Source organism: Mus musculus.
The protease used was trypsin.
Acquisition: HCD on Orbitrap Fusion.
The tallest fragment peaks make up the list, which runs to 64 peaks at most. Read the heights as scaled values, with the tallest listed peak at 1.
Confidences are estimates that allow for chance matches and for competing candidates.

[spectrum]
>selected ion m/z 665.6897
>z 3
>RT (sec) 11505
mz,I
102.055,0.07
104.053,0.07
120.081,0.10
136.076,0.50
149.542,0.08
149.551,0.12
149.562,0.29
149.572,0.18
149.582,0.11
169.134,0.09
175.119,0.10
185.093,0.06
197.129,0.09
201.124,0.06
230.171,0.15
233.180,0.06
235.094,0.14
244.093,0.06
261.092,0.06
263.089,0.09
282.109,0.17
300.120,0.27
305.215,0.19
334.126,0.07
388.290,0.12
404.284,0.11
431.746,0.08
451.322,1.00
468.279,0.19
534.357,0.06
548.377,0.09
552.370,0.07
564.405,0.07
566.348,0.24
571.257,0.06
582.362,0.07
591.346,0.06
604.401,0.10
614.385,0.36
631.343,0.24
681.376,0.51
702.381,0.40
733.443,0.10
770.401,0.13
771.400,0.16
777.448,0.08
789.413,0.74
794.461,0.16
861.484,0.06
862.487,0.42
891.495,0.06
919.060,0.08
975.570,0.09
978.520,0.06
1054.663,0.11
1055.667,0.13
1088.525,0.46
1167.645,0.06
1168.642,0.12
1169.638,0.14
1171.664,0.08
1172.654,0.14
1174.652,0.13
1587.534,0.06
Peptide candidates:
1. [+304.2071]-YYASPSDLLDDK[+304.2071]	0.99
Calculated monoisotopic mass: 1994.0494 Da | Error: -1.1 ppm | Explained intensity: 50% | Bonds covered: 9 of 11 | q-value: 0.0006 | Protein: Mediator of RNA polymerase II transcription subunit 1 (Med1, Q925J9) | Protein positions: 224-235 | Neutral mass: 1994.047 Da
Fragment assignments: 451.32 = y1, 566.35 = y2, 681.38 = y3, 794.46 = y4, 468.28 = b1, 631.34 = b2, 702.38 = b3, 789.41 = b4, 1088.53 = b7, 771.40 = b4-H2O, 185.09 = int SP, 282.11 = int PSD-H2O, 300.12 = int PSD, 136.08 = imm Y, 305.22 = whole tag